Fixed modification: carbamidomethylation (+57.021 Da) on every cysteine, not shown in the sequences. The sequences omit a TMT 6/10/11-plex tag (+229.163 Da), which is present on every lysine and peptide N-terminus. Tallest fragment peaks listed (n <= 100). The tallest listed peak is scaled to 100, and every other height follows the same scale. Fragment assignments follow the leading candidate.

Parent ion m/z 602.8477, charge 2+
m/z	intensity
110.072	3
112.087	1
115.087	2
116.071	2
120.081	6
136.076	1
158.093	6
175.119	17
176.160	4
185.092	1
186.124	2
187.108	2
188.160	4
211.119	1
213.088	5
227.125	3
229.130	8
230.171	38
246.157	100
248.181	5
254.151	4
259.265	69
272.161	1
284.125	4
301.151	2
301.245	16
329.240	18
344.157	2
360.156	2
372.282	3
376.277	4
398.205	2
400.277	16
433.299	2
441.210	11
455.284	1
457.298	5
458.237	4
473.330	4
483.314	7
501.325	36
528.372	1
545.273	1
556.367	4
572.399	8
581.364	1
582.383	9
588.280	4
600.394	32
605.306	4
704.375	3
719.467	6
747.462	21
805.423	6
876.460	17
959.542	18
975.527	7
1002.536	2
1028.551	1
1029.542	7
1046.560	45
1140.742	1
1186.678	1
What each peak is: 175.12 (y1+); 246.16 (y2+); 458.24 (y4+); 605.31 (y5+); 704.38 (y6+); 805.42 (y7+); 876.46 (y8+); 329.24 (b1+); 400.28 (b2+); 501.33 (b3+); 600.39 (b4+); 747.46 (b5+); 959.54 (b7+); 158.09 (y1-NH3+); 229.13 (y2-NH3+); 344.16 (y3-NH3+); 441.21 (y4-NH3+); 588.28 (y5-NH3+); 483.31 (b3-H2O+); 582.38 (b4-H2O+); 301.25 (a1+); 372.28 (a2+); 473.33 (a3+); 572.40 (a4+); 719.47 (a5+); 185.09 (int. PD-CO); 213.09 (int. PD); 254.15 (int. ATV-H2O); 272.16 (int. ATV); 284.13 (int. PDA); 360.16 (int. FPD); 112.09 (R-NH3 immonium); 120.08 (F immonium); 230.17 (intact tag)
Top hit: VATVFPDAR (high)
Mods: only the fixed ones | Precursor mass error: -0.5 ppm | Backbone bonds with an ion: 7 of 8 | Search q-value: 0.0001 | Organism: Bacillus subtilis | Measured neutral mass: 1203.681 Da | Order not fixed by the main ion series: P6-D7

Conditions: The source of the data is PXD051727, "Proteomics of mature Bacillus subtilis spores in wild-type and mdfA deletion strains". Origin (species): Bacillus subtilis PY79. Recorded for this sample: strain: PY79; material: mature spores; extract: high pH reversed-phase peptide fraction; fraction: 5. Proteins were cut into peptides with trypsin. The data come from Orbitrap Fusion.